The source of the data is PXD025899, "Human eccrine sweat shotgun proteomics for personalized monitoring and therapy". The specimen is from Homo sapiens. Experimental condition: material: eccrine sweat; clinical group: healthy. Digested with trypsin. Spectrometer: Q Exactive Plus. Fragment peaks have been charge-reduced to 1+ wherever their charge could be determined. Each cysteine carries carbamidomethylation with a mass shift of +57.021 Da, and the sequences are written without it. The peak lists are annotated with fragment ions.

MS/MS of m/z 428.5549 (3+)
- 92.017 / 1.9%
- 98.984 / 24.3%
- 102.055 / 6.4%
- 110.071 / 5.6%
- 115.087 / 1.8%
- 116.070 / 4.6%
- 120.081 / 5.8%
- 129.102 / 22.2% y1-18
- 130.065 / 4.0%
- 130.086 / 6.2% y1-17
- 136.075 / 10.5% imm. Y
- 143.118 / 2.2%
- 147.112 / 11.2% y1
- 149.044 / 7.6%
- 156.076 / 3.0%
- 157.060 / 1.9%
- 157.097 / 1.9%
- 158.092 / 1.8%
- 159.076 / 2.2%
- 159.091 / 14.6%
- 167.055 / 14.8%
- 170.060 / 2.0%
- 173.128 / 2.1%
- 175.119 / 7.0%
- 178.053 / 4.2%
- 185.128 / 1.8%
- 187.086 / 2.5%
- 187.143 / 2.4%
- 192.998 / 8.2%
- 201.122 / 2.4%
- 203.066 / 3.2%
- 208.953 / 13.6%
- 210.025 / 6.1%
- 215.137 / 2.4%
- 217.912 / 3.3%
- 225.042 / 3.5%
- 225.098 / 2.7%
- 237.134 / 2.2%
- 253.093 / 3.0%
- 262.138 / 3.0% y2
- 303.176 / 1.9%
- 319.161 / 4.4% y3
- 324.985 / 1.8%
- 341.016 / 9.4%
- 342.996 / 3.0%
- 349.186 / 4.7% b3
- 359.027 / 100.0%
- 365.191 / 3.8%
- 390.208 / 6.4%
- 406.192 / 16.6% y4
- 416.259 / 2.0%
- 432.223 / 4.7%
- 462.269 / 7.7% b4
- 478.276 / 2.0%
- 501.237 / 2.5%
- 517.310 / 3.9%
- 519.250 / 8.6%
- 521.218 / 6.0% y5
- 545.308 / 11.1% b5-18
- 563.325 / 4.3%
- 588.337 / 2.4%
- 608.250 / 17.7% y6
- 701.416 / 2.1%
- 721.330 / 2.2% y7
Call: KGYLTLSDSGDK [0.99]
PTMs: none
Chemical formula: C55H90N14O21
Explained intensity: 27%
Bond coverage: 9 of 11
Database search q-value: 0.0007
Taxon: Homo sapiens
Measured neutral mass: 1282.643 Da
Residues the ladder does not order: K1-Y3